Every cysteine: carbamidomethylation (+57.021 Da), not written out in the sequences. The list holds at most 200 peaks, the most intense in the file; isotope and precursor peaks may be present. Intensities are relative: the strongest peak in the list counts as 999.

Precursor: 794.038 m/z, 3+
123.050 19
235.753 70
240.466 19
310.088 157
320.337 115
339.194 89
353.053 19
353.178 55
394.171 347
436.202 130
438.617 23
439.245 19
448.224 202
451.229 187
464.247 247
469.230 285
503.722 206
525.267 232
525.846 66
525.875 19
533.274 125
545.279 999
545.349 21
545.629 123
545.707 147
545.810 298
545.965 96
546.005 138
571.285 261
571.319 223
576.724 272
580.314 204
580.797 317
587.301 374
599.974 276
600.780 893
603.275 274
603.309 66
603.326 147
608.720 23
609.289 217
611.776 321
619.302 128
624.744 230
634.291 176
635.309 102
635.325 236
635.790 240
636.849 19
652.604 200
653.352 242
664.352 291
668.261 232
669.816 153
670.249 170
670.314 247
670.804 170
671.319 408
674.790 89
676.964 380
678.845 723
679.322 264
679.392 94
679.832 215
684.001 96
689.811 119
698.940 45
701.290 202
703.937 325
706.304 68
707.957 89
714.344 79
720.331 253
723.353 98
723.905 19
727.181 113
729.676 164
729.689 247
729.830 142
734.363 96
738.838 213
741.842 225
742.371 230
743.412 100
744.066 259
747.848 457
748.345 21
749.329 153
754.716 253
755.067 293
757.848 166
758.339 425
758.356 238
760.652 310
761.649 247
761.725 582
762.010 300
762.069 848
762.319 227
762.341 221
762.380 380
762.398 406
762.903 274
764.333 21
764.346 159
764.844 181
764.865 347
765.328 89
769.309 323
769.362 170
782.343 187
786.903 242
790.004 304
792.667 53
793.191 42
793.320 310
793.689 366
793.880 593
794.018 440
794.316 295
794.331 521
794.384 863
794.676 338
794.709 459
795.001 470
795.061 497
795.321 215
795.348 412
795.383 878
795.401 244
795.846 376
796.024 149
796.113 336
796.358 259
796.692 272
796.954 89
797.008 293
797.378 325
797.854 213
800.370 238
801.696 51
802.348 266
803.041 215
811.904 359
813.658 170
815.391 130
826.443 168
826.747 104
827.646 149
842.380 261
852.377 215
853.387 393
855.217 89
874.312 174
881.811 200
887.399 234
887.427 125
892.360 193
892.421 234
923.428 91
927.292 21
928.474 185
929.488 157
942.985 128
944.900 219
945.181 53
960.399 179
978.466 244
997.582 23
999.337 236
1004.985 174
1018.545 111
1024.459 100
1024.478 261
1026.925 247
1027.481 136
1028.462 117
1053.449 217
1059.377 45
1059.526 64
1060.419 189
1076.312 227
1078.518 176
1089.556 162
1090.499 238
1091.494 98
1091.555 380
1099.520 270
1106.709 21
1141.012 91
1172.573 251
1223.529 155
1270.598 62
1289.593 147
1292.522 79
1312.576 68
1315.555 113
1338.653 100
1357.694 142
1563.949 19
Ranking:
#1 TDKTDEPVPGASSATAALS[Phospho]PQEK, 90%
Chemical formula: C96H159N26O42P | Theoretical neutral mass: 2379.0843 Da | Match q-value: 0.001 | Protein match: Tensin-1 (TNS1, Q9HBL0) | Observed mass: 2379.092 Da
Fragment matches:
394.17 b_7++
503.72 y_9-H2O++
634.29 b_13-H2O++
668.26 y_5
669.82 b_14-H2O++
670.31 b_14-NH3++
670.80 y_13++
720.33 b_15-H2O++
738.84 y_15-H2O++
747.85 y_15++
748.35 y_15++ 13C
764.33 y_6-NH3
764.87 b_16++
797.38 y_16++
800.37 b_17++
852.38 y_7
923.43 y_8
1024.48 y_9

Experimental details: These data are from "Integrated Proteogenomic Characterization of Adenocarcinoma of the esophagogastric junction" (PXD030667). The biological material was derived from Homo sapiens. Digest: trypsin. Which instrument? autoflex.